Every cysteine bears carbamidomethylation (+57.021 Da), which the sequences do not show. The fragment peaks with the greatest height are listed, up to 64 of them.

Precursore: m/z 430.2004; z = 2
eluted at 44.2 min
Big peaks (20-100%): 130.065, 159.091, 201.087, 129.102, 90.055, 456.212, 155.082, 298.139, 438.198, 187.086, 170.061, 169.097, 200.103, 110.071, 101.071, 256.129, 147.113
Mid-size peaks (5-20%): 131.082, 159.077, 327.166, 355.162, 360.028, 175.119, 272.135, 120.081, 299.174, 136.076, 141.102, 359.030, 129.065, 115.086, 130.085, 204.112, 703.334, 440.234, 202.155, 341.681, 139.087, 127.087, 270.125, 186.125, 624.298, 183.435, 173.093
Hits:
#1 TGPAEWQA (prob. 98%)
Mods: none | Molecular formula: C38H54N10O13 | Monoisotopic mass: 858.3872 Da | Intensity explained: 44% | Bond coverage: 5 of 7 | Protein: Fumarate hydratase class I (fumA, Q1LL24) | Protein positions: 504-511 | Termini: one end was not made by the enzyme
Fragment annotation: 90.055 [y1+]; 159.077 [b2+]; 256.129 [b3+]; 327.166 [b4+]; 456.212 [b5+]; 200.103 [y2-H2O+]; 201.087 [y2-NH3+]; 438.198 [b5-H2O+]; 131.082 [a2+]; 299.174 [a4+]; 298.139 [PAE internal]; 355.162 [GPAE internal]; 101.071 [Imm-Q]; 159.091 [Imm-W]

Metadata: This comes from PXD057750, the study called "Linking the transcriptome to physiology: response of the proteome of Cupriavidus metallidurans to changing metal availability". Species: Cupriavidus metallidurans CH34. Recorded for this sample: medium: Tris-buffered mineral salt medium with sodium gluconate. The digest was prepared with trypsin. The instrument was Orbitrap Exploris 480, and the fragmentation method was HCD.